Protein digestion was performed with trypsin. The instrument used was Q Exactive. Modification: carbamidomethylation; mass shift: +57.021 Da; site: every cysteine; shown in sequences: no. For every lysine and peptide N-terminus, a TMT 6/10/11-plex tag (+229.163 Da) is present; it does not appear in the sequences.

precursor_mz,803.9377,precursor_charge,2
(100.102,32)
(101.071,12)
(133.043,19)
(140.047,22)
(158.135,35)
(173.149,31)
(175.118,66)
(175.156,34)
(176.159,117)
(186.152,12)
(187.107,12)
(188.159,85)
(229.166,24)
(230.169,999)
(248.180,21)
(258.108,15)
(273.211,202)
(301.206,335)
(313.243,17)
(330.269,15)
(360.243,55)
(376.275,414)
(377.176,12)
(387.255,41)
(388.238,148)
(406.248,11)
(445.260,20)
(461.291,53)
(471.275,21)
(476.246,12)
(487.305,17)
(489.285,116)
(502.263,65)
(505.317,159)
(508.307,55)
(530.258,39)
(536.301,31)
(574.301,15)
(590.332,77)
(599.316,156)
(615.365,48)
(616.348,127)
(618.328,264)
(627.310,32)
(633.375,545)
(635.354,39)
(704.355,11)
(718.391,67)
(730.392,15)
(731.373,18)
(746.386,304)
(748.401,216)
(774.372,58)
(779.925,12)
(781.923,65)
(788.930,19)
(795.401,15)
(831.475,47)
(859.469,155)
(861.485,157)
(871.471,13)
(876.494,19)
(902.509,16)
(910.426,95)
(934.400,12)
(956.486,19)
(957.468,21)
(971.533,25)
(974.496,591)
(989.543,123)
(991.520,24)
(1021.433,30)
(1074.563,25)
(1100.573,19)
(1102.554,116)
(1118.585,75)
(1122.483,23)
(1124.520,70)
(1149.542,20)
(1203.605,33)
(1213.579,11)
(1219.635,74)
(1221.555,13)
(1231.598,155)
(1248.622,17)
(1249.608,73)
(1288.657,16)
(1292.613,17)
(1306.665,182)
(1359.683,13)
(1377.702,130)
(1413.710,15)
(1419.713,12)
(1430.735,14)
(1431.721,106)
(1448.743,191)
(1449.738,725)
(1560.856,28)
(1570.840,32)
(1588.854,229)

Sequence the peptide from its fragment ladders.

The precursor has m/z 803.9377 and charge 2+, which gives a neutral mass of 1605.861 Da.

y fragments, read from the C-terminus, starting with one water and one proton (19.018):
y1 376.275: +357.257 = K(+229.16)
y2 505.317: +129.042 = E
y3 633.375: +128.058 = Q
y4 748.401: +115.026 = D
y5 861.485: +113.084 = L/I
y6 989.543: +128.058 = Q
y7 1118.585: +129.042 = E
y8 1219.635: +101.050 = T
y9 1306.665: +87.030 = S
From the final y ion to the full peptide (MH+): 300.20 = A with the terminal +229.16

In the b series, reading runs from the N-terminus and begins at a proton (1.007):
b1 301.206: +300.199 = A with the terminal +229.16
b2 388.238: +87.032 = S
b3 489.285: +101.047 = T
b4 618.328: +129.043 = E
b5 746.386: +128.058 = Q
b6 859.469: +113.083 = L/I
b7 974.496: +115.027 = D
b8 1102.554: +128.058 = Q
b9 1231.598: +129.044 = E
Remainder from the last b ion to MH+ minus water: 357.26 = K(+229.16)

Spectrum assigned to ASTEQLDQEK (calc. 1605.862 Da). The ladders do not distinguish L from I.

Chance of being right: 99%
Fragment matches: {"101.071": "imm. Q", "230.169": "intact tag", "258.108": "int(EQ)", "273.211": "a1", "301.206": "b1", "360.243": "a2", "376.275": "y1", "388.238": "b2", "461.291": "a3", "471.275": "b3-H2O", "487.305": "y2-H2O", "489.285": "b3", "505.317": "y2", "590.332": "a4", "615.365": "y3-H2O", "616.348": "y3-NH3", "618.328": "b4", "633.375": "y3", "718.391": "a5", "730.392": "y4-H2O", "731.373": "y4-NH3", "746.386": "b5", "748.401": "y4", "831.475": "a6", "859.469": "b6", "861.485": "y5", "956.486": "b7-H2O", "957.468": "b7-NH3", "971.533": "y6-H2O", "974.496": "b7", "989.543": "y6", "1074.563": "a8", "1100.573": "y7-H2O", "1102.554": "b8", "1118.585": "y7", "1203.605": "a9", "1213.579": "b9-H2O", "1219.635": "y8", "1231.598": "b9", "1288.657": "y9-H2O", "1306.665": "y9"}